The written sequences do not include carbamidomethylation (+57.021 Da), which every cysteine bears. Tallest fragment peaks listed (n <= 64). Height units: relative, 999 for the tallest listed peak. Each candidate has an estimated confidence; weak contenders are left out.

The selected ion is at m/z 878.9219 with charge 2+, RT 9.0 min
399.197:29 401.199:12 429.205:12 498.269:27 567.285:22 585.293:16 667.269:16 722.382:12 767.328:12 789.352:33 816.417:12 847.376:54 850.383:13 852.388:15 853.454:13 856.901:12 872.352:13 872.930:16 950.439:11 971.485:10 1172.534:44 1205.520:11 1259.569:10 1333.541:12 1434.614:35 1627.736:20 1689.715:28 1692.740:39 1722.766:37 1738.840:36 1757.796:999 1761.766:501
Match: NGQVVSPQSAPACAENK
Reliability: 0.90
Not ruled out: n/a
Modifications: only the fixed ones
Formula: C71H117N23O27S
Precursor mass error: +4.7 ppm
Matched intensity: 8%
Backbone bonds with an ion: 4 of 16
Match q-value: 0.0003
Protein match: Anion exchange protein (Slc4a10, R4H243)
Protein positions: 255-271
Taxon: Mus musculus
Measured neutral mass: 1755.829 Da
Interpreted peaks:
ion	m/z
y7	789.352
y11	1172.534
y12	1259.569
b4	399.197
b5	498.269
b6	585.293
b6-H2O	567.285

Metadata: Organism(s): Mus musculus. Experimental condition: extract: BONCAT-labelled protein enrichment (DBCO beads). Digestion: trypsin. Tandem mass spectra were obtained on timsTOF Pro.